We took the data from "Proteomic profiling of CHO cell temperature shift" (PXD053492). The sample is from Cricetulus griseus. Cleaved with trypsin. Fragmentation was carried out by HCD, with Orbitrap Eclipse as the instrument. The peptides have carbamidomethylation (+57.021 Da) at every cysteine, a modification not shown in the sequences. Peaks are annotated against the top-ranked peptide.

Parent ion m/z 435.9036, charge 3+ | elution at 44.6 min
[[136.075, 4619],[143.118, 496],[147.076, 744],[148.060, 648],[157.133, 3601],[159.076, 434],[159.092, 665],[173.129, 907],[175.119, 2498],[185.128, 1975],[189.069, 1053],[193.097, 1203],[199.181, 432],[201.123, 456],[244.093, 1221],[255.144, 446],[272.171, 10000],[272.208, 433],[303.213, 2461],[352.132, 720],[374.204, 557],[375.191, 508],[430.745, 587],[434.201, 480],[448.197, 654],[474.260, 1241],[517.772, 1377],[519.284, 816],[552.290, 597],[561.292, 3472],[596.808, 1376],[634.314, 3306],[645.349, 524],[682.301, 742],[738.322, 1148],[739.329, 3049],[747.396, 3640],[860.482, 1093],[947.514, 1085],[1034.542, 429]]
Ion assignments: 157.133 = a2 | 159.076 = internal AS | 173.129 = internal SL-CO | 175.119 = y1 | 185.128 = b2 | 201.123 = internal SL | 303.213 = y2 | 374.204 = y6(2+) | 430.745 = y7(2+) | 474.260 = y8(2+) | 517.772 = y9(2+) | 519.284 = y4 | 552.290 = y10-H2O(2+) | 561.292 = y10(2+) | 596.808 = y11(2+) | 634.314 = y5 | 747.396 = y6 | 860.482 = y7 | 947.514 = y8 | 1034.542 = y9
Peptide call: LASSSLLDTDKR, probability 99%
Modified residues: none; Formula: C54H96N16O21; Calculated monoisotopic mass: 1304.6936 Da; Explained intensity: 52%; Cleavages seen: 10 of 11; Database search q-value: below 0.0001; Taxon: Cricetulus griseus; Measured neutral mass: 1304.689 Da; Stretches of unproven order: T9-D10